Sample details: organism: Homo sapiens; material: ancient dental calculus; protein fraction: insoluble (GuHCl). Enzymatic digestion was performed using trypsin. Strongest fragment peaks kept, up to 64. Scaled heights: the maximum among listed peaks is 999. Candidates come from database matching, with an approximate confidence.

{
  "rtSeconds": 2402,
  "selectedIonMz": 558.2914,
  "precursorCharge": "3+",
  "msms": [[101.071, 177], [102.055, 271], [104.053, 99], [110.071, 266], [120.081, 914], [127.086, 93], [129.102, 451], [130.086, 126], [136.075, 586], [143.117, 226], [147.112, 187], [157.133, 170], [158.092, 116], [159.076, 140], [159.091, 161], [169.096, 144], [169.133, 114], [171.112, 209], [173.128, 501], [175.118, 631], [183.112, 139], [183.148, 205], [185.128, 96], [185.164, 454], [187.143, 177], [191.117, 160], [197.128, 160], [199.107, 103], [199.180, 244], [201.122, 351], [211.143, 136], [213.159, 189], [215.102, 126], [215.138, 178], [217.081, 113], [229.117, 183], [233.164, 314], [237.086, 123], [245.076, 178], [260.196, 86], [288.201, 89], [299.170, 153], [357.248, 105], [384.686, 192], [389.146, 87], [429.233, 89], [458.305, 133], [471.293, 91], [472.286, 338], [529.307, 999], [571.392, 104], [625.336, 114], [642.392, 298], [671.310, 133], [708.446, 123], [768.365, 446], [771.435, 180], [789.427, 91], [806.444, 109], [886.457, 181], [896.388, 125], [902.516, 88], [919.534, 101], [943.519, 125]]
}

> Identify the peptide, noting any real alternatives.
TVVEMQVDEIGPSLR
Confidence: very strong

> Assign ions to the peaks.
m/z 101.071: Imm-Q
m/z 102.055: Imm-E
m/z 104.053: Imm-M
m/z 158.092: y1-17
m/z 173.128: a2
m/z 175.118: y1
m/z 183.112: b2-18
m/z 201.122: b2
m/z 288.201: y2
m/z 389.146: int EMQ
m/z 429.233: b4
m/z 472.286: y4
m/z 529.307: y5
m/z 642.392: y6
m/z 671.310: b6-17
m/z 771.435: y7
m/z 886.457: y8

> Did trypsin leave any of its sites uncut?
No missed cleavages.